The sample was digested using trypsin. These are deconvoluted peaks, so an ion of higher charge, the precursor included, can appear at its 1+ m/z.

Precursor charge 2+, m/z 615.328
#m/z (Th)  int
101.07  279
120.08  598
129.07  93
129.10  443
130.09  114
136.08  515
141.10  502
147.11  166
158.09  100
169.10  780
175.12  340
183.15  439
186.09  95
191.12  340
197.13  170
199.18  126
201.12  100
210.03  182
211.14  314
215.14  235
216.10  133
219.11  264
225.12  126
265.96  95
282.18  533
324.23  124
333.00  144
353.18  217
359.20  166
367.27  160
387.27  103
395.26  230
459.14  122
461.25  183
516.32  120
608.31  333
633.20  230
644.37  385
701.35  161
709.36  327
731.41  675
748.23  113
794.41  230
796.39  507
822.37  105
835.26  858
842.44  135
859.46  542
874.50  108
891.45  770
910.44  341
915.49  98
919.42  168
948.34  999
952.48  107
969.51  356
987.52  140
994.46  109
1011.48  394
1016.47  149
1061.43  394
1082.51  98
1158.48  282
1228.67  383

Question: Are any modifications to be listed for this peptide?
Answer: No modifications to list.

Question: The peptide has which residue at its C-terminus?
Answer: Arginine, symbol R.

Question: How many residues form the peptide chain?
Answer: Peptide length = 11 residues.

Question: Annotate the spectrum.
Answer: {"y1 +R": 175.12, "y3 +LV": 387.27, "y4 +E": 516.32, "y6 +GA": 644.37, "y7 +S": 731.41, "y8 +Q": 859.46, "y9 +Q": 987.52, "y1-NH3": 158.09, "y8-NH3": 842.44, "y9-H2O": 969.51, "b2-H2O": 225.12, "b3-H2O": 353.18, "a2": 215.14, "immonium Q": 101.07}

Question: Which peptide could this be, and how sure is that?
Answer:
* ELQQSGAELVR (prob. 99%)

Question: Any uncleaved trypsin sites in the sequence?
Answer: No site was missed.

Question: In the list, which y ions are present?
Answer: y1, y3, y4, y6, y7, y8 and y9.